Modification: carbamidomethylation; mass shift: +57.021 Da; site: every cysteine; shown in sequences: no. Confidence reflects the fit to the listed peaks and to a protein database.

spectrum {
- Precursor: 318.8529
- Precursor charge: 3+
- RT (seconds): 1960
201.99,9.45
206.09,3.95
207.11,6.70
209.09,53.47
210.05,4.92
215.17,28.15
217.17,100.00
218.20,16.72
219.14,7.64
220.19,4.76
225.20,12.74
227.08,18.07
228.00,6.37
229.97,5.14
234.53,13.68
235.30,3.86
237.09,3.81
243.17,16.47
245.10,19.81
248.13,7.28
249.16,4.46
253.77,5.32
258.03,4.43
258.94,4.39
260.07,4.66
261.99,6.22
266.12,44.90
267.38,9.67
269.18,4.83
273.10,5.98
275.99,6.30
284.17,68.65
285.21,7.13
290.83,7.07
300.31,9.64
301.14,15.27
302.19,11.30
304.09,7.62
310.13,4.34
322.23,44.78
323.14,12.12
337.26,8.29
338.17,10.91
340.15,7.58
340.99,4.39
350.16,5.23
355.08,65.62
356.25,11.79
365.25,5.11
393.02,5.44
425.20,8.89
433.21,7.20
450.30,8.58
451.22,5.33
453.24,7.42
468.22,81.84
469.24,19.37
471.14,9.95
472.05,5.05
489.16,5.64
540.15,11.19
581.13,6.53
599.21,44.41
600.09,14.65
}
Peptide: ELLMLAHK (99%)
PTMs: none | Calculated monoisotopic mass: 953.5368 Da | Neutral mass: 953.537 Da
Matched peaks:
m/z 215.17: a2
m/z 234.53: y4++
m/z 243.17: b2
m/z 266.12: y2-H2O
m/z 284.17: y2
m/z 300.31: y5++
m/z 338.17: b3-H2O or y3-NH3
m/z 355.08: y3
m/z 468.22: y4
m/z 469.24: y4 13C
m/z 599.21: y5
m/z 600.09: y5 13C

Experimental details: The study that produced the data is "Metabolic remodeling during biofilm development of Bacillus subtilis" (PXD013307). This sample is of Bacillus subtilis subsp. subtilis NCIB 3610 = ATCC 6051 = DSM 10 origin. The sample: strain: NCIB 3610; material: pellicle biofilm cells; time: 28 h. The digesting enzyme was trypsin. How were the ions fragmented? By HCD. Fragment masses are of low resolution, good to about 0.5 m/z.